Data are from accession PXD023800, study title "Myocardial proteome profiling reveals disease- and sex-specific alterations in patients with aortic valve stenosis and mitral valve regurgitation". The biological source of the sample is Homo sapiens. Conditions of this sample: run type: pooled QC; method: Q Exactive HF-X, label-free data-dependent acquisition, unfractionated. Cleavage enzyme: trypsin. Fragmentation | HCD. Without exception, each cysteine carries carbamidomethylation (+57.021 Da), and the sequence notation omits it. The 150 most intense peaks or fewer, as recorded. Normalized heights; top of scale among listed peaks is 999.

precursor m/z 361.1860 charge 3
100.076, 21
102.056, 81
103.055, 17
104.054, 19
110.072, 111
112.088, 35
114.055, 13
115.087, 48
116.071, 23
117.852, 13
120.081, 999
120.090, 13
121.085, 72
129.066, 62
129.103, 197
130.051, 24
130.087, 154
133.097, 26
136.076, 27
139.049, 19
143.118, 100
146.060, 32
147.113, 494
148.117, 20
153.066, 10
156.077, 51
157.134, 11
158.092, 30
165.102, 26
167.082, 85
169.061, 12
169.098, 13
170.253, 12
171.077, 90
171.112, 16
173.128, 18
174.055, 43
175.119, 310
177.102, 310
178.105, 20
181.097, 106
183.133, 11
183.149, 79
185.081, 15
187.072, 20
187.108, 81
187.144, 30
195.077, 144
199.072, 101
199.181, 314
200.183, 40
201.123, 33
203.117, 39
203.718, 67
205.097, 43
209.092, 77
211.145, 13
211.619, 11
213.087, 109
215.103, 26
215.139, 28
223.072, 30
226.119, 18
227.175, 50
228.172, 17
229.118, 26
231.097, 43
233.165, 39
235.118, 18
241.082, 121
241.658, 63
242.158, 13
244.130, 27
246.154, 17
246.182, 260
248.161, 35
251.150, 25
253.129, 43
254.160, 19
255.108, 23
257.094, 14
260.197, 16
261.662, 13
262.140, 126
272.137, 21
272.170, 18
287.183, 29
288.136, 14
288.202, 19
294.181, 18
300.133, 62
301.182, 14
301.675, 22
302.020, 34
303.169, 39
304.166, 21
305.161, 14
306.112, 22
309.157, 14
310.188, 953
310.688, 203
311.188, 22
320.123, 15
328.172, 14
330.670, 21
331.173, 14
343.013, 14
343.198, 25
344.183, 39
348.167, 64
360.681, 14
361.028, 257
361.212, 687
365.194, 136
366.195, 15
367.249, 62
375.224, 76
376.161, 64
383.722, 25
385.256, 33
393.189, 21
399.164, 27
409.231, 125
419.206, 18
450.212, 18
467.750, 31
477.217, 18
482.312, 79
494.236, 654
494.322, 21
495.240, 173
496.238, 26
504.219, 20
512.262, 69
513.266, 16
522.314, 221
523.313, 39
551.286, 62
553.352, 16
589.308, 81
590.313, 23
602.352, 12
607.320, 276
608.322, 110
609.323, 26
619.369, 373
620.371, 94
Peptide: EEGFPIRPH
Match probability: 0.99
Monoisotopic mass: 1080.5352 Da
Precursor error: +0.9 ppm
Explained intensity: 31%
Termini: one end was not made by the enzyme
Order not shown by the fragments: E1-G3
Fragment assignments:
imm. F: 120.081
y5++: 310.188
y5: 619.369
y4: 522.314
y5++ 13C: 310.688
y3: 409.231
b2-H2O: 241.082
imm. H: 110.072
y5 13C: 620.371
a1: 102.056
imm. F 13C: 121.085
y1: 156.077
y2: 253.129
a2: 231.097
y4 13C: 523.313
imm. R-NH3: 112.088
y8-H2O++: 467.750
y6++: 383.722
y5-NH3++: 301.675
y5++ 13C2: 311.188
y2-H2O: 235.118
y4++: 261.662